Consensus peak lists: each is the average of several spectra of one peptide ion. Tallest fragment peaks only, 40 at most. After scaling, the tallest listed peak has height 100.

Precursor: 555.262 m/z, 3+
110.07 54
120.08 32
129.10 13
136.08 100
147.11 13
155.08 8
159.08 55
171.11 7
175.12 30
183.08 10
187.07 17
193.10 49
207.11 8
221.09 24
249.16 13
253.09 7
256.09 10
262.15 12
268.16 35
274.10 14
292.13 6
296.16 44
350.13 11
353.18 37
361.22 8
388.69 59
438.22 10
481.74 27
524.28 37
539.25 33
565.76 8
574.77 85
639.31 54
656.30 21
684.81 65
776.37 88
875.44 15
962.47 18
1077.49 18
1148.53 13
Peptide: E(-18.01)AIGYADSVHDYVSR
Probability: 99%
Elemental formula: C73H106N20O25; Intensity explained: 93%; Protein match: Bacterioferritin (bfr, P0ABD3); Taxon: Escherichia coli; Order not shown by the fragments: E1-A2
Ion assignments: 110.07 imm. H | 136.08 imm. Y | 155.08 a2 | 159.08 internal-AD-CO | 171.11 internal-IG | 175.12 y1 | 183.08 b2 | 187.07 internal-AD | 193.10 internal-GY-CO | 221.09 internal-GY | 253.09 internal-HD | 256.09 internal-ADS-H2O | 262.15 y2 | 268.16 a3 | 274.10 internal-ADS | 292.13 internal-GYA | 296.16 b3 | 350.13 internal-YAD | 353.18 b4 | 361.22 y3 | 388.69 y6(2+) | 438.22 y7(2+) | 481.74 y8(2+) | 524.28 y4 | 539.25 y9(2+) | 565.76 y10-H2O(2+) | 574.77 y10(2+) | 639.31 y5 | 656.30 y11(2+) | 684.81 y12(2+) | 776.37 y6 | 875.44 y7 | 962.47 y8 | 1077.49 y9 | 1148.53 y10

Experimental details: The analysed material came from Escherichia coli. The method of fragmentation was HCD.